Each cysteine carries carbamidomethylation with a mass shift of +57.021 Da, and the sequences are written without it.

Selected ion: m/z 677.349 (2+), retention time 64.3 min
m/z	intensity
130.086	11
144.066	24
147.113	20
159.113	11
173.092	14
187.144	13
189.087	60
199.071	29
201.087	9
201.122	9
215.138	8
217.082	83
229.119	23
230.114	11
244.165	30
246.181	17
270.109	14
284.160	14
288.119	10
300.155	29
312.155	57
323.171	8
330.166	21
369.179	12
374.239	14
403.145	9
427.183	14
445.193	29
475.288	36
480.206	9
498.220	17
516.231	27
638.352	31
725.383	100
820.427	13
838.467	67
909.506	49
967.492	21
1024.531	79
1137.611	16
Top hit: DTLDALSYTQVK
Confidence in the match: near certain
Modified residues: none
Elemental formula: C59H96N14O22
Calculated monoisotopic mass: 1352.6824 Da
Bonds covered: 10 of 11
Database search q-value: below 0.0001
From protein: Manganese stabilising protein (PsbO, D8LG03)
Position in protein: 81-92
Order taken from the database: D1-T2
Marked peaks:
725.383 → y6
217.082 → b2
1024.531 → y9
838.467 → y7
189.087 → a2
312.155 → b3-18
909.506 → y8
475.288 → y4
638.352 → y5
445.193 → b4
199.071 → b2-18
300.155 → internal LDA
516.231 → b5
229.119 → internal LD
330.166 → b3
147.113 → y1
498.220 → b5-18
246.181 → y2
1137.611 → y10
427.183 → b4-18
374.239 → y3
187.144 → internal TL-28
230.114 → internal TQ
130.086 → y1-17
201.122 → internal LS
480.206 → internal SYTQ
215.138 → internal TL

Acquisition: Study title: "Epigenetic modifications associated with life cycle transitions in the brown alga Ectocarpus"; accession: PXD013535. Organism(s): Ectocarpus siliculosus. Experimental condition: strain: Ec32; material: histones from isolated nuclei; extract: acid-extracted histones, SDS-PAGE gel band, protease digest. The proteins had been digested by trypsin. Mass spectrometer Q Exactive HF-X, fragmentation HCD.